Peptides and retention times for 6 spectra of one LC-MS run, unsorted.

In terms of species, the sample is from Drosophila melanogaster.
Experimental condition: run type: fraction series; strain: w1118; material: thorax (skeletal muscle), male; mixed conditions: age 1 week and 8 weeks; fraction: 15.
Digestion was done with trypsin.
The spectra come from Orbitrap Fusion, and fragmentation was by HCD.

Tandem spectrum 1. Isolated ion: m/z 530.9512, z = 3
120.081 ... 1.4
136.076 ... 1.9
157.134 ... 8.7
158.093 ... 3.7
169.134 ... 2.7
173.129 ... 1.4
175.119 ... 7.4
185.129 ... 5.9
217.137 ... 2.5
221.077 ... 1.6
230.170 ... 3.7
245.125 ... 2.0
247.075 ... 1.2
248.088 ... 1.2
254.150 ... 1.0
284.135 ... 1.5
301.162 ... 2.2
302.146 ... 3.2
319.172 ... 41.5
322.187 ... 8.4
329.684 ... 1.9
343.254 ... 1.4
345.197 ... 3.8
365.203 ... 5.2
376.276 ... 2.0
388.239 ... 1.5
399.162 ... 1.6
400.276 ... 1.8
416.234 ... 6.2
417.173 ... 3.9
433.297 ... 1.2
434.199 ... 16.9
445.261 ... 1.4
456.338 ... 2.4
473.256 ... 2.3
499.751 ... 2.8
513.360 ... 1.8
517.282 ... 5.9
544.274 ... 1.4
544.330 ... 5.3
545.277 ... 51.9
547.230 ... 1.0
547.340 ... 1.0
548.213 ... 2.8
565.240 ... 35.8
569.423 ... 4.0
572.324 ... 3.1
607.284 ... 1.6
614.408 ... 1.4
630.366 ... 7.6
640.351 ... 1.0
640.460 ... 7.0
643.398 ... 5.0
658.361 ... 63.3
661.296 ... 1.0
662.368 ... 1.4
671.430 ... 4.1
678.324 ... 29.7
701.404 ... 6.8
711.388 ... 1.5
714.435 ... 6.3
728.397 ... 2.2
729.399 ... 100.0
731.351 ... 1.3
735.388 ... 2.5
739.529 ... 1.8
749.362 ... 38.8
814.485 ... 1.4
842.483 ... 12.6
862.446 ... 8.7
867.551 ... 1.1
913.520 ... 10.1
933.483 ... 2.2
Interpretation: [TMT6plex]-DAELAIALMDGSR (almost certain, 99%)
Identified fragments: 175.119 y_1+ | 319.172 y_3+ | 434.199 y_4+ | 565.240 y_5+ | 678.324 y_6+ | 749.362 y_7+ | 862.446 y_8+ | 933.483 y_9+ | 345.197 b_1+ | 416.234 b_2+ | 545.277 b_3+ | 658.361 b_4+ | 729.399 b_5+ | 842.483 b_6+ | 913.520 b_7+ | 158.093 y_1-NH3+ | 245.125 y_2-NH3+ | 301.162 y_3-H2O+ | 302.146 y_3-NH3+ | 417.173 y_4-NH3+ | 547.230 y_5-H2O+ | 548.213 y_5-NH3+ | 661.296 y_6-NH3+ | 731.351 y_7-H2O+ | 640.351 b_4-H2O+ | 711.388 b_5-H2O+ | 388.239 a_2+ | 517.282 a_3+ | 630.366 a_4+ | 701.404 a_5+ | 814.485 a_6+ | 157.134 int. LA-CO | 185.129 int. LA | 247.075 int. MD | 230.170 intact tag
RT: 96.2 min

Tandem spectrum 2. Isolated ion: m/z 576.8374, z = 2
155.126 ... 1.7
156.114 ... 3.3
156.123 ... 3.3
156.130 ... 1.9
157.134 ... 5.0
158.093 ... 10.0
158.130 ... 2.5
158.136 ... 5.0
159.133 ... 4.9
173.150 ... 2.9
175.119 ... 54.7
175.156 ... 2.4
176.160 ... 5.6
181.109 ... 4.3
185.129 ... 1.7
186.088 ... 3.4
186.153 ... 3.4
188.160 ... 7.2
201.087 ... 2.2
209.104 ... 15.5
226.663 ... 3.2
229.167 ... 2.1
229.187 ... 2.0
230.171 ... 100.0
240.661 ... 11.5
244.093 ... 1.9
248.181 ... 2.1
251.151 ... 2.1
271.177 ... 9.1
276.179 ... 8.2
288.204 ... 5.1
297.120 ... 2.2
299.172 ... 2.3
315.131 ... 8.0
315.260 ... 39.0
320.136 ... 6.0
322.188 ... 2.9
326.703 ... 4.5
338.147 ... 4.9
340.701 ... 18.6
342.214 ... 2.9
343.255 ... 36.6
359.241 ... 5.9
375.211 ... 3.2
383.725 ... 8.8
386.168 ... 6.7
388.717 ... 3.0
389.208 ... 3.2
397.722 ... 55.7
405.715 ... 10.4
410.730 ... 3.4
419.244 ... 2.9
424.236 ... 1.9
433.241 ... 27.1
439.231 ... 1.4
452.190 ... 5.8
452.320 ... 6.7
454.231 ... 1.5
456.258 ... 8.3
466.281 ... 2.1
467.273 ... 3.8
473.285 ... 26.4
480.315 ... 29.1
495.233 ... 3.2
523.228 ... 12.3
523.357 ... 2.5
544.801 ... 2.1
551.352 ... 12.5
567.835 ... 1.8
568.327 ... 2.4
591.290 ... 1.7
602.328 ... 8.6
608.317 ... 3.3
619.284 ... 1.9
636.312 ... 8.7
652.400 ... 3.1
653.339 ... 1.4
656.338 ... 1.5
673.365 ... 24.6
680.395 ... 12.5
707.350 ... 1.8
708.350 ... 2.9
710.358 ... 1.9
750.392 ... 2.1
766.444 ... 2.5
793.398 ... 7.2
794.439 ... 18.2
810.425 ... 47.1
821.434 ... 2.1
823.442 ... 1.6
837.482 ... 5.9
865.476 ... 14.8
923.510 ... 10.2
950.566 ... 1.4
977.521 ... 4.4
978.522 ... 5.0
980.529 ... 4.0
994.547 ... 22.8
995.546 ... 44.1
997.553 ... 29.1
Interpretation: [TMT6plex]-IHAENAIR (almost certain, 99%)
Identified fragments: 175.119 y_1+ | 288.204 y_2+ | 359.241 y_3+ | 473.285 y_4+ | 602.328 y_5+ | 673.365 y_6+ | 810.425 y_7+ | 405.715 y_7++ | 343.255 b_1+ | 480.315 b_2+ | 551.352 b_3+ | 680.395 b_4+ | 340.701 b_4++ | 794.439 b_5+ | 397.722 b_5++ | 865.476 b_6+ | 433.241 b_6++ | 158.093 y_1-NH3+ | 271.177 y_2-NH3+ | 342.214 y_3-NH3+ | 456.258 y_4-NH3+ | 656.338 y_6-NH3+ | 793.398 y_7-NH3+ | 388.717 b_5-H2O++ | 389.208 b_5-NH3++ | 424.236 b_6-H2O++ | 315.260 a_1+ | 452.320 a_2+ | 523.357 a_3+ | 652.400 a_4+ | 766.444 a_5+ | 837.482 a_6+ | 567.835 p-H2O++ | 568.327 p-NH3++ | 157.134 int. AI-CO | 181.109 int. HA-CO | 185.129 int. AI | 186.088 int. NA | 201.087 int. AE | 209.104 int. HA | 244.093 int. EN | 297.120 int. AEN-H2O | 299.172 int. NAI | 315.131 int. AEN | 320.136 int. HAE-H2O | 338.147 int. HAE | 386.168 int. AENA | 452.190 int. HAEN | 230.171 intact tag
RT: 28.8 min

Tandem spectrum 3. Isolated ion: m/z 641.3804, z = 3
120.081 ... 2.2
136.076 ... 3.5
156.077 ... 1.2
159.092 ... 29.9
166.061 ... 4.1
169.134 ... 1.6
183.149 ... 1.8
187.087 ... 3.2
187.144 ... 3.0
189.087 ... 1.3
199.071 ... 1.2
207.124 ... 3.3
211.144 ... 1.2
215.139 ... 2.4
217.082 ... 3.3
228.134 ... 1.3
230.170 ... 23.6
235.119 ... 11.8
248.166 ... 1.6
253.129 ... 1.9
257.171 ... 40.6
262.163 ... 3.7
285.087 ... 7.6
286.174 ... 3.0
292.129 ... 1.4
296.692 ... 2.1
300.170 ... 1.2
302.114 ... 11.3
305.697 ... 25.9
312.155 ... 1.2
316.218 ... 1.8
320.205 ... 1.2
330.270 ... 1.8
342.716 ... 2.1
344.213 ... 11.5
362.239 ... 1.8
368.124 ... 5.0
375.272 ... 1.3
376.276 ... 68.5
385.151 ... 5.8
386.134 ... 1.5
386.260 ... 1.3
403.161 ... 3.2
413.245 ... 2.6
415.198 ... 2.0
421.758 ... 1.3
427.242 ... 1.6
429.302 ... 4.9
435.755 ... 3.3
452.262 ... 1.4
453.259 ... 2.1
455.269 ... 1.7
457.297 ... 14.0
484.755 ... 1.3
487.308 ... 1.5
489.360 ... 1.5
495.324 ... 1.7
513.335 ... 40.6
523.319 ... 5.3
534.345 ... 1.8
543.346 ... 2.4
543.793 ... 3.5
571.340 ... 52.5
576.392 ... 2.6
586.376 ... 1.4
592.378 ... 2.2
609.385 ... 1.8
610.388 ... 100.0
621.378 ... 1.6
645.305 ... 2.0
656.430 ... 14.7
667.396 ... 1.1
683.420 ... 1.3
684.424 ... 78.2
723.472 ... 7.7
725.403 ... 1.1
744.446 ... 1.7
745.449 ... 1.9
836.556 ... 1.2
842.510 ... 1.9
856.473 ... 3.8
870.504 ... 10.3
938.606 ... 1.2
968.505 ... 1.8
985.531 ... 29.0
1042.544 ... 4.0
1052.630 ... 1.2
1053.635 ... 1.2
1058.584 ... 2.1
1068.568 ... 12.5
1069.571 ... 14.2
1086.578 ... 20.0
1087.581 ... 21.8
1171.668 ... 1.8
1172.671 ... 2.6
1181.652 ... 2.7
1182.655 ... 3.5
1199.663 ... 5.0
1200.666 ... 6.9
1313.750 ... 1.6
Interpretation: [TMT6plex]-NINIWDTLLPHK[TMT6plex] (almost certain, 99%)
Identified fragments: 376.276 y_1+ | 513.335 y_2+ | 257.171 y_2++ | 610.388 y_3+ | 305.697 y_3++ | 723.472 y_4+ | 362.239 y_4++ | 836.556 y_5+ | 1052.630 y_7+ | 344.213 b_1+ | 457.297 b_2+ | 571.340 b_3+ | 684.424 b_4+ | 870.504 b_5+ | 985.531 b_6+ | 1086.578 b_7+ | 1199.663 b_8+ | 495.324 y_2-H2O+ | 592.378 y_3-H2O+ | 667.396 b_4-NH3+ | 968.505 b_6-NH3+ | 1068.568 b_7-H2O+ | 1181.652 b_8-H2O+ | 316.218 a_1+ | 429.302 a_2+ | 543.346 a_3+ | 656.430 a_4+ | 842.510 a_5+ | 1058.584 a_7+ | 1171.668 a_8+ | 183.149 int. LP-CO | 187.144 int. TL-CO | 189.087 int. DT-CO | 199.071 int. DT-H2O | 207.124 int. PH-CO | 211.144 int. LP | 215.139 int. TL | 217.082 int. DT | 228.134 int. IN | 235.119 int. PH | 300.170 int. IW | 302.114 int. WD | 385.151 int. WDT-H2O | 403.161 int. WDT | 415.198 int. IWD | 159.092 Imm-W | 230.170 intact tag | 1053.635 y_7+ M+1 | 1069.571 b_7-H2O+ M+1 | 1087.581 b_7+ M+1 | 1182.655 b_8-H2O+ M+1 | 1200.666 b_8+ M+1
RT: 113.0 min

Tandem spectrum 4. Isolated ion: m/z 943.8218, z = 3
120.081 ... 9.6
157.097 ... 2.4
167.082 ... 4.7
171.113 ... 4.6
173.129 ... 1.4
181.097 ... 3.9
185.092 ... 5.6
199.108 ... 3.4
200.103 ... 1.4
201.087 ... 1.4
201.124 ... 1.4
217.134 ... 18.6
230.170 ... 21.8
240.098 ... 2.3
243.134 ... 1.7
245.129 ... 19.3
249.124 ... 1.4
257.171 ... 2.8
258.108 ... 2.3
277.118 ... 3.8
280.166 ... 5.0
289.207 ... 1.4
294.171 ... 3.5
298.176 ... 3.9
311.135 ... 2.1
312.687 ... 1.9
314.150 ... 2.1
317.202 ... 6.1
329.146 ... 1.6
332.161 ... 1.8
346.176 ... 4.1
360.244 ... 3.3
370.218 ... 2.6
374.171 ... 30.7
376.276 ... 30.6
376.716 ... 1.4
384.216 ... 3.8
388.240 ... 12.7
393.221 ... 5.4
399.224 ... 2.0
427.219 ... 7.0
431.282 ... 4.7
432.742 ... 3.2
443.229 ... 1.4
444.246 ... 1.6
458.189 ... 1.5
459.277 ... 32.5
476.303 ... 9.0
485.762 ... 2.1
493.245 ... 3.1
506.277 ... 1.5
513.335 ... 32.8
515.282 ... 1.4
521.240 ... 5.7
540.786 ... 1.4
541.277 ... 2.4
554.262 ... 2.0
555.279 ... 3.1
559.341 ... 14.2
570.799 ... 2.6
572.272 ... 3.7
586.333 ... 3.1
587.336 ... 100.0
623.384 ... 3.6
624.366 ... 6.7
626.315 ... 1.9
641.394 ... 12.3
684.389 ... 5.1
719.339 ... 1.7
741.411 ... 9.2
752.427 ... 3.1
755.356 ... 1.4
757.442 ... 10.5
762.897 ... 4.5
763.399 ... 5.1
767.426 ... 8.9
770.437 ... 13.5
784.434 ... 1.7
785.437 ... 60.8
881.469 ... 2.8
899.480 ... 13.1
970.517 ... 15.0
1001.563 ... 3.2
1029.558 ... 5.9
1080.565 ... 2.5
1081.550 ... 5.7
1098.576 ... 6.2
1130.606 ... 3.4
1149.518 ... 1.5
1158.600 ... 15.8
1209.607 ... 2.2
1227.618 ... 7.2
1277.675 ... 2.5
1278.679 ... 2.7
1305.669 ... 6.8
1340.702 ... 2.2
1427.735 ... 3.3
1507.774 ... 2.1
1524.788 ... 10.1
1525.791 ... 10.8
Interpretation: [TMT6plex]-SAAQPTPFEFPSLEQAEEQHK[TMT6plex] (almost certain, 99%)
Identified fragments: 376.276 y_1+ | 513.335 y_2+ | 257.171 y_2++ | 641.394 y_3+ | 770.437 y_4+ | 899.480 y_5+ | 970.517 y_6+ | 485.762 y_6++ | 1098.576 y_7+ | 1227.618 y_8+ | 1340.702 y_9+ | 1427.735 y_10+ | 1524.788 y_11+ | 762.897 y_11++ | 317.202 b_1+ | 388.240 b_2+ | 459.277 b_3+ | 587.336 b_4+ | 684.389 b_5+ | 785.437 b_6+ | 1029.558 b_8+ | 1158.600 b_9+ | 1305.669 b_10+ | 623.384 y_3-H2O+ | 624.366 y_3-NH3+ | 312.687 y_3-NH3++ | 752.427 y_4-H2O+ | 376.716 y_4-H2O++ | 881.469 y_5-H2O+ | 1080.565 y_7-H2O+ | 1081.550 y_7-NH3+ | 540.786 y_7-H2O++ | 541.277 y_7-NH3++ | 1209.607 y_8-H2O+ | 1507.774 y_11-NH3+ | 767.426 b_6-H2O+ | 289.207 a_1+ | 360.244 a_2+ | 431.282 a_3+ | 559.341 a_4+ | 757.442 a_6+ | 1001.563 a_8+ | 1130.606 a_9+ | 1277.675 a_10+ | 157.097 int. PS-CO | 167.082 int. PS-H2O | 171.113 int. PT-CO | 173.129 int. SL-CO | 181.097 int. PT-H2O | 185.092 int. PS | 199.108 int. PT | 200.103 int. AQ | 201.087 int. AE | 201.124 int. SL | 217.134 int. PF-CO | 240.098 int. EQ-H2O | 243.134 int. LE | 245.129 int. PF | 249.124 int. FE-CO | 258.108 int. EQ | 277.118 int. FE | 280.166 int. PSL-H2O | 298.176 int. PSL | 311.135 int. EQA-H2O | 314.150 int. FPS-H2O | 329.146 int. EQA | 332.161 int. FPS | 346.176 int. TPF | 374.171 int. PFE | 427.219 int. PSLE | 443.229 int. PTPF | 458.189 int. EQAE | 521.240 int. PFEF | 555.279 int. PSLEQ | 572.272 int. PTPFE | 626.315 int. PSLEQA | 719.339 int. PTPFEF | 120.081 Imm-F | 230.170 intact tag | 763.399 y_11++ M+1 | 1278.679 a_10+ M+1 | 1525.791 y_11+ M+1
RT: 86.7 min

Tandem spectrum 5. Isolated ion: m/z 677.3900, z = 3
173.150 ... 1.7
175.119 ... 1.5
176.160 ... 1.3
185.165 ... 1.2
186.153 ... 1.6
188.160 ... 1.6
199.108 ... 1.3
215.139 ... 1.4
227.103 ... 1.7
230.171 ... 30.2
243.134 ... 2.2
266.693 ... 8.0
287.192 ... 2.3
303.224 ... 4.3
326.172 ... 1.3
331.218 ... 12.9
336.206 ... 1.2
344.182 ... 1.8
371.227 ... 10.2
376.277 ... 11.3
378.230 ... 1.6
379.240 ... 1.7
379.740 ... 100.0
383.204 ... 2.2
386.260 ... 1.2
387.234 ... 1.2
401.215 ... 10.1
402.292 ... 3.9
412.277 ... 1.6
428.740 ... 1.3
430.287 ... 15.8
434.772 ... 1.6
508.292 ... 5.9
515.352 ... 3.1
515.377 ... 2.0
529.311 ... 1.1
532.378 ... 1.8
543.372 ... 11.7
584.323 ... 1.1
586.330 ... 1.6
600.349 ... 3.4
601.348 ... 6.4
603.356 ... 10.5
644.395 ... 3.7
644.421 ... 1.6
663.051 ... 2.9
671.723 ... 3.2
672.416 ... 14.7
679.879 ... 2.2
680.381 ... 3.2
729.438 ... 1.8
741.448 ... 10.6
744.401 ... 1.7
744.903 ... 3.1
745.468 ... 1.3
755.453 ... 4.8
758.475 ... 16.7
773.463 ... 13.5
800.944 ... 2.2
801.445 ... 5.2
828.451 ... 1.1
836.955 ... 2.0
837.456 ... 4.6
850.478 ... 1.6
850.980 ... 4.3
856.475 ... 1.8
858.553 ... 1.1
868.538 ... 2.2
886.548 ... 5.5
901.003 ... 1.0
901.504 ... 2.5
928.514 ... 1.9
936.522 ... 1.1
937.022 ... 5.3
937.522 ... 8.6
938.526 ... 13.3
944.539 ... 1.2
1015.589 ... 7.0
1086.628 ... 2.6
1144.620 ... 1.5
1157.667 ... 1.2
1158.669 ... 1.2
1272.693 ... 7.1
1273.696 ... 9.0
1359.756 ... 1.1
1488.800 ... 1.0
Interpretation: [TMT6plex]-TVIETLEAADPERK[TMT6plex] (almost certain, 99%)
Identified fragments: 376.277 y_1+ | 532.378 y_2+ | 266.693 y_2++ | 758.475 y_4+ | 379.740 y_4++ | 944.539 y_6+ | 508.292 y_7++ | 1144.620 y_8+ | 679.879 y_10++ | 744.401 y_11++ | 800.944 y_12++ | 850.478 y_13++ | 331.218 b_1+ | 430.287 b_2+ | 543.372 b_3+ | 672.416 b_4+ | 773.463 b_5+ | 886.548 b_6+ | 1015.589 b_7+ | 1086.628 b_8+ | 1157.667 b_9+ | 1272.693 b_10+ | 515.352 y_2-NH3+ | 644.395 y_3-NH3+ | 741.448 y_4-NH3+ | 371.227 y_4-NH3++ | 856.475 y_5-NH3+ | 428.740 y_5-NH3++ | 412.277 b_2-H2O+ | 755.453 b_5-H2O+ | 868.538 b_6-H2O+ | 303.224 a_1+ | 402.292 a_2+ | 515.377 a_3+ | 644.421 a_4+ | 745.468 a_5+ | 858.553 a_6+ | 671.723 p-NH3+++ | 199.108 int. PE-CO | 215.139 int. TL | 227.103 int. PE | 243.134 int. IE | 326.172 int. IET-H2O | 344.182 int. IET | 383.204 int. PER | 230.171 intact tag | 680.381 y_10++ M+1 | 1158.669 b_9+ M+1 | 1273.696 b_10+ M+1
RT: 72.6 min

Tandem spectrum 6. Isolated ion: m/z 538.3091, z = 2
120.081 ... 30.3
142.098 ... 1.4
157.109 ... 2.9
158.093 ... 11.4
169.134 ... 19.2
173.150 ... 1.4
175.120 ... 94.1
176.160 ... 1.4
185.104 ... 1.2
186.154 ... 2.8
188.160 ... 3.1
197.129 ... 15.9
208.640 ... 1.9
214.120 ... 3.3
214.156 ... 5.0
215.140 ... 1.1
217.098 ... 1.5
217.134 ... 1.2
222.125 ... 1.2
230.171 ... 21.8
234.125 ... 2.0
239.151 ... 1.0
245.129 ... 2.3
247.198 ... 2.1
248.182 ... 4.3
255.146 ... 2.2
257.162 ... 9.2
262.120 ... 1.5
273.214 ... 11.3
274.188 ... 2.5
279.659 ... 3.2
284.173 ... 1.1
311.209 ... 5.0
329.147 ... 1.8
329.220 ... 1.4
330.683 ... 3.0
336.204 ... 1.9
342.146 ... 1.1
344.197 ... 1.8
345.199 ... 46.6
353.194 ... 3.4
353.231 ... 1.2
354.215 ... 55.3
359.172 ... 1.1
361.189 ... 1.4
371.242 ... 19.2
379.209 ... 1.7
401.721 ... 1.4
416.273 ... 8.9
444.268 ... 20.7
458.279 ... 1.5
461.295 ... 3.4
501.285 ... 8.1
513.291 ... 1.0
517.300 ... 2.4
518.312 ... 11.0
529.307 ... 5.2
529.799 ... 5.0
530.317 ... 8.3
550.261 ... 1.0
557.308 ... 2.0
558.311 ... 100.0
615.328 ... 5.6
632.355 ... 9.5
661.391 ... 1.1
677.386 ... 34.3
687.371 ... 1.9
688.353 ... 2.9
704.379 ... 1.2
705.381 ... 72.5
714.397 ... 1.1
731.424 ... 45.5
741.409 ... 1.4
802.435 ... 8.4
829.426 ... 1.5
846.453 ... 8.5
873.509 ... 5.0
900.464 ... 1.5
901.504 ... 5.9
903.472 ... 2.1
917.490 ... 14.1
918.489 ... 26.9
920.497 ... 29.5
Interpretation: [TMT6plex]-DVNFPVR (almost certain, 99%)
Identified fragments: 175.120 y_1+ | 274.188 y_2+ | 371.242 y_3+ | 518.312 y_4+ | 632.355 y_5+ | 731.424 y_6+ | 345.199 b_1+ | 444.268 b_2+ | 558.311 b_3+ | 705.381 b_4+ | 802.435 b_5+ | 901.504 b_6+ | 157.109 y_1-H2O+ | 158.093 y_1-NH3+ | 257.162 y_2-NH3+ | 353.231 y_3-H2O+ | 354.215 y_3-NH3+ | 501.285 y_4-NH3+ | 615.328 y_5-NH3+ | 714.397 y_6-NH3+ | 687.371 b_4-H2O+ | 688.353 b_4-NH3+ | 416.273 a_2+ | 530.317 a_3+ | 677.386 a_4+ | 873.509 a_6+ | 529.307 p-H2O++ | 529.799 p-NH3++ | 169.134 int. PV-CO | 197.129 int. PV | 214.120 int. VN | 217.134 int. FP-CO | 234.125 int. NF-CO | 245.129 int. FP | 262.120 int. NF | 344.197 int. FPV | 359.172 int. NFP | 361.189 int. VNF | 120.081 Imm-F | 230.171 intact tag
RT: 50.1 min